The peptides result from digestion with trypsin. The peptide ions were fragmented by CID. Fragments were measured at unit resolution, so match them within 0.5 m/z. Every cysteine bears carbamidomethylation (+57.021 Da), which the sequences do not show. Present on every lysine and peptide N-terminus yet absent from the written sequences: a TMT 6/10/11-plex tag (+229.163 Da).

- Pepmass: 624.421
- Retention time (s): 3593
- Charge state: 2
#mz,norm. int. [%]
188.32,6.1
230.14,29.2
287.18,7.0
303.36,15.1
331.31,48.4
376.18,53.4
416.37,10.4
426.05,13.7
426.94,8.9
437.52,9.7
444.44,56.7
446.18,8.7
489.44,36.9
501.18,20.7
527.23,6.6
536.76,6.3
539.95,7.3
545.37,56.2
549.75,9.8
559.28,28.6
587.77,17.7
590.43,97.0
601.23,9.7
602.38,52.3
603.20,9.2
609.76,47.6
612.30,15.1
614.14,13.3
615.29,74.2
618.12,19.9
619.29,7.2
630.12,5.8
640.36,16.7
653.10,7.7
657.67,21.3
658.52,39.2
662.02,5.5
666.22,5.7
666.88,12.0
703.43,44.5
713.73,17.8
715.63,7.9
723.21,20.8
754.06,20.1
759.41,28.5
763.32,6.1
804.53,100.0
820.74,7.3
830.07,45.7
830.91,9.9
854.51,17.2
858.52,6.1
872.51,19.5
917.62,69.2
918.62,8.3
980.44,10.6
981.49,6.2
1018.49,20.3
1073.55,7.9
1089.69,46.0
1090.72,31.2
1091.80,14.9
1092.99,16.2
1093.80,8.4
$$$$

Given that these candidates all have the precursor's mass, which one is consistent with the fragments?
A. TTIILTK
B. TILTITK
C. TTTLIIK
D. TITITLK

Best fit: D

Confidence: almost certain, 98%
Fragment ions: 303.36: a1, 331.31: b1, 376.18: y1, 416.37: a2, 444.44: b2, 489.44: y2, 527.23: b3-H2O, 545.37: b3, 590.43: y3, 615.29: p-H2O++, 640.36: b4-H2O, 658.52: b4, 703.43: y4, 759.41: b5, 804.53: y5, 854.51: b6-H2O, 872.51: b6, 917.62: y6, 918.62: y6 iso1